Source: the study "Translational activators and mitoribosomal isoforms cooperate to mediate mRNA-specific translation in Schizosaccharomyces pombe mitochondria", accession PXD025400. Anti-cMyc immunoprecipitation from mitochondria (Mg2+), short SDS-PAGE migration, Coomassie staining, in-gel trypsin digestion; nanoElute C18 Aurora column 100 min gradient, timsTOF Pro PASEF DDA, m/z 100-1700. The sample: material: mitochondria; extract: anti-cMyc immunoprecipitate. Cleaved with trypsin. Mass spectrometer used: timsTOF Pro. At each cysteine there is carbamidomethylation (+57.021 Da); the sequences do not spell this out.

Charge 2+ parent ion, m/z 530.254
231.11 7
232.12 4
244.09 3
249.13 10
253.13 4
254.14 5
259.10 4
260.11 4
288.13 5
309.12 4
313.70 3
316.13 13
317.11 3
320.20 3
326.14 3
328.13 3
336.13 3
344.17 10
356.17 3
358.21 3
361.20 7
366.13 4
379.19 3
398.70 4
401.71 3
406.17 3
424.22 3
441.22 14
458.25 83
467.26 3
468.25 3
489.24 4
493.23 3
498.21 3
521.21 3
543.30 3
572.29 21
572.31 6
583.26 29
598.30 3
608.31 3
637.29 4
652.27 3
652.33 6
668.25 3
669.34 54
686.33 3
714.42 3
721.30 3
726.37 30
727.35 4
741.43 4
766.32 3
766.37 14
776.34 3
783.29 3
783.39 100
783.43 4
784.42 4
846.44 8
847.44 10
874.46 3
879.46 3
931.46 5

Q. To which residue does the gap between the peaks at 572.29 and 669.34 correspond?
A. The distance between the peaks is 97.05, which fits the residue mass of proline (P), 97.05.

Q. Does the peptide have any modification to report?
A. No, there is none to report.

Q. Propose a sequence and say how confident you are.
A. EFGGPNPWR
Conf.: 99%

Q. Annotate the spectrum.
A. 249.13 = a2, 259.10 = b2-18, 316.13 = b3-18, 344.17 = y2-17, 361.20 = y2, 441.22 = y3-17, 458.25 = y3, 572.29 = y4, 652.33 = y5-17, 669.34 = y5, 726.37 = y6, 766.37 = y7-17, 783.39 = y7

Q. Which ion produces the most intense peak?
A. That peak, m/z 783.39, is y7: the last 7 residues (GGPNPWR), charge 1+.